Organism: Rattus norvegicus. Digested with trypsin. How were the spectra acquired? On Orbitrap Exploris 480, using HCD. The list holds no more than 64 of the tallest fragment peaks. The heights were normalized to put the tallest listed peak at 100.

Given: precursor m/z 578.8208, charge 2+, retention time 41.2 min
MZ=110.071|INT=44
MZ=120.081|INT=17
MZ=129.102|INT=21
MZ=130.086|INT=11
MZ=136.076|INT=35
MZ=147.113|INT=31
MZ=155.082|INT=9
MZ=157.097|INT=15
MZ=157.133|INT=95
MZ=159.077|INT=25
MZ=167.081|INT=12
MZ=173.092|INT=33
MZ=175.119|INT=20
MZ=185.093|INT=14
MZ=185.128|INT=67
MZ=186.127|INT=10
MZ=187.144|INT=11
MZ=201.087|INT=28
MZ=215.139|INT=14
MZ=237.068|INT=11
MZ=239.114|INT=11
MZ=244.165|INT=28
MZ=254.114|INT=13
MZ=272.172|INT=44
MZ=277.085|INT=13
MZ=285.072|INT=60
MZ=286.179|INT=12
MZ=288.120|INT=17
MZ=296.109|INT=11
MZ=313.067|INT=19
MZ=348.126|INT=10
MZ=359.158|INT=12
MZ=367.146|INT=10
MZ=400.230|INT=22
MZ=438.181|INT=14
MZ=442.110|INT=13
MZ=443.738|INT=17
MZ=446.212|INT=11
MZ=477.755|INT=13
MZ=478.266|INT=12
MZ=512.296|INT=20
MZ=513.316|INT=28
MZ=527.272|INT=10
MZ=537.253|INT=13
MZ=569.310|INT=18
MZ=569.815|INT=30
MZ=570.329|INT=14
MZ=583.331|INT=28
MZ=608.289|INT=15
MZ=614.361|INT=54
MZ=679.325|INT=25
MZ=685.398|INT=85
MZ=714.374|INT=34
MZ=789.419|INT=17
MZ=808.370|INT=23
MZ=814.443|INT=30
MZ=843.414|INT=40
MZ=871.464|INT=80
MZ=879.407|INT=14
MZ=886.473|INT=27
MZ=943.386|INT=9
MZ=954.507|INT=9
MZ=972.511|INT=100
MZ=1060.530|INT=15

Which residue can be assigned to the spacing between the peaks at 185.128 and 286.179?
Spacing 101.051 -> threonine (T), residue mass 101.048.

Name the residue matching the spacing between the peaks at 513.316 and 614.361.
gap=101.045; residue=threonine (T); residue mass=101.048

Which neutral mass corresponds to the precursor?
The calculation (m/z − 1.00728) × 2 returns 1155.627 Da.

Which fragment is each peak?
y(1) +R 175.119
y(2) +P 272.172
y(3) +Q 400.230
y(4) +L 513.316
y(5) +T 614.361
y(6) +A 685.398
y(7) +E 814.443
y(8) +G 871.464
y(9) +T 972.511
b(2) +AL 185.128
b(3) +T 286.179
y(9)-H2O 954.507
y(9)-H2O^2 477.755
a(2) 157.133
prec-H2O^2 569.815
int. AT-H2O 155.082
int. TG 159.077
int. AT 173.092
int. LT-CO 187.144
int. EA 201.087
int. LT 215.139
int. TGE 288.120
int. TGEA 359.158

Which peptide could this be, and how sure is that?
- ALTGEATLQPR: confident